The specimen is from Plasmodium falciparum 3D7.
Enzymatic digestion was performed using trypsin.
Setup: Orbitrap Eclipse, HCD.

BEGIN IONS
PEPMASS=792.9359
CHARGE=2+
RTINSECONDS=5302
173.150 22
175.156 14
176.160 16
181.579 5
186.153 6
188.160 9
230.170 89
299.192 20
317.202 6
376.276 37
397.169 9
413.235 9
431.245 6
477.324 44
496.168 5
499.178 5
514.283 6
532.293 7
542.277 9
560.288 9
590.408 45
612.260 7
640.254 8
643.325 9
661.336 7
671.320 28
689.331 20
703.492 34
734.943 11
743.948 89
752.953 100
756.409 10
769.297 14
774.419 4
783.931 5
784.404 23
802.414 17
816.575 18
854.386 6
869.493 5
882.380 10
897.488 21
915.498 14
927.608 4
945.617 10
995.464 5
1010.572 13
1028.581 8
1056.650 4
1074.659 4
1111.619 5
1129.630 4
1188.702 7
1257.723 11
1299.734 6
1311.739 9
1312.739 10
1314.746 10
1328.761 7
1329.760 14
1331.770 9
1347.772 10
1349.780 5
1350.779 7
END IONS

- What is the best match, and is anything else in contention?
  [+229.1629]-S[+79.9663]NEEIILTK[+229.1629] - 99%

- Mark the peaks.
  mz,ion
376.276,y1
477.324,y2
590.408,y3
703.492,y4
816.575,y5
945.617,y6
1074.659,y7
1188.702,y8
397.169,b1
640.254,b3
769.297,b4
882.380,b5
995.464,b6
927.608,y6-H2O
1056.650,y7-H2O
413.235,b2-H3PO4
542.277,b3-H3PO4
671.320,b4-H3PO4
784.404,b5-H3PO4
897.488,b6-H3PO4
1010.572,b7-H3PO4
1111.619,b8-H3PO4
612.260,a3
854.386,a5
743.948,p-H3PO4++
783.931,p-H2O++
230.170,tag ion

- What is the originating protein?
  Chloroquine resistance marker protein (PF3D7_1343800, C0H5G6), residues 5470 to 5478.

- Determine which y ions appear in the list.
  y1, y2, y3, y4, y5, y6, y7 and y8.

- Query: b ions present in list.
  b1, b3, b4, b5 and b6.

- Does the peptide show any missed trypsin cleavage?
  None were missed.